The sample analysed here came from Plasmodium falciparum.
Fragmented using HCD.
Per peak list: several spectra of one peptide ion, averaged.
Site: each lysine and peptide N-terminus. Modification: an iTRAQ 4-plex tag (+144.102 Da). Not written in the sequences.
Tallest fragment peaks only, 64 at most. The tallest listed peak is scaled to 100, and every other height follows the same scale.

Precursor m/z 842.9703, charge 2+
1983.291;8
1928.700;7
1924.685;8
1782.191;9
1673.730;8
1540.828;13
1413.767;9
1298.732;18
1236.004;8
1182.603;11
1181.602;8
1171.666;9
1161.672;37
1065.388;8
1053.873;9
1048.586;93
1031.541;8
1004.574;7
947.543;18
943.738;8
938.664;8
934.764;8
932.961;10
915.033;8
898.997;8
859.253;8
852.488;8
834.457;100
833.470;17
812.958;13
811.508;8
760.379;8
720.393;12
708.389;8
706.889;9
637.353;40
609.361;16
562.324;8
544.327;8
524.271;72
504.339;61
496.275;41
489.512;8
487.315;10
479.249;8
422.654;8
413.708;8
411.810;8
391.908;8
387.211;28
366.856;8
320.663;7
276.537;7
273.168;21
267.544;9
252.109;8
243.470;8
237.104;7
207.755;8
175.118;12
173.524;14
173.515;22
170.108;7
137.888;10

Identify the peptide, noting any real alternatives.
QNHITITNDKGR (secure)

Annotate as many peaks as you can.
175.118 y_1 | 252.109 int NH | 273.168 b_1 | 387.211 b_2 | 487.315 y_3-17 | 496.275 a_3 | 504.339 y_3 | 524.271 b_3 | 609.361 a_4 | 637.353 b_4 | 706.889 y_11^2 | 720.393 b_5-18 | 833.470 b_6-18 | 834.457 y_6 | 947.543 y_7 | 1048.586 y_8 | 1161.672 y_9 | 1181.602 b_9 | 1182.603 b_9 13C | 1298.732 y_10

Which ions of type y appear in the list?
y1, y3, y6, y7, y8, y9, y10 and y11.

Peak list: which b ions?
b1, b2, b3, b4 and b9.